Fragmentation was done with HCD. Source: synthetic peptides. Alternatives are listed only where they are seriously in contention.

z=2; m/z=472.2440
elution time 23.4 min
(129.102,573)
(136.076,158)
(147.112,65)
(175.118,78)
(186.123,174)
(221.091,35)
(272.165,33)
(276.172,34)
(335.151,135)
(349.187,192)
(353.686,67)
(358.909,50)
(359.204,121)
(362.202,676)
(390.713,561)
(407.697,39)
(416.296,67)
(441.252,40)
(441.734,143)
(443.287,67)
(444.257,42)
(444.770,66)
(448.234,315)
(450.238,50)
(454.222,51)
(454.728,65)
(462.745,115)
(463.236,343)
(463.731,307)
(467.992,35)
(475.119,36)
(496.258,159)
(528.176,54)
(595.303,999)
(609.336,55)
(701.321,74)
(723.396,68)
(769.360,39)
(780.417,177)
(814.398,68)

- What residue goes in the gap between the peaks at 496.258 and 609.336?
  The gap amounts to 113.078; the matching residue is leucine or isoleucine (L/I) at residue mass 113.084.

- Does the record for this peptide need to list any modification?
  The answer is yes: carbamidomethylation on C6.

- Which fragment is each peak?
  - immonium Y, 136.076
- y1, 175.118
- internal GK, 186.123
- b2, 221.091
- internal KF, 276.172
- y2, 335.151
- b3, 349.187
- y5-NH3²⁺, 353.686
- y5²⁺, 362.202
- y6²⁺, 390.713
- y3, 448.234
- prec-H2O²⁺, 463.236
- prec-NH3²⁺, 463.731
- b4, 496.258
- y4, 595.303
- b5, 609.336
- y5, 723.396
- y6, 780.417

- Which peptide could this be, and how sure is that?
  YGKFLC[+57.0215]R, 0.99

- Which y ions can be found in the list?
  y1, y2, y3, y4, y5 and y6.

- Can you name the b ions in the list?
  b2, b3, b4 and b5.

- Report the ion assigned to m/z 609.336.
  m/z 609.336 represents b5, namely the first 5 residues (YGKFL), charge 1+.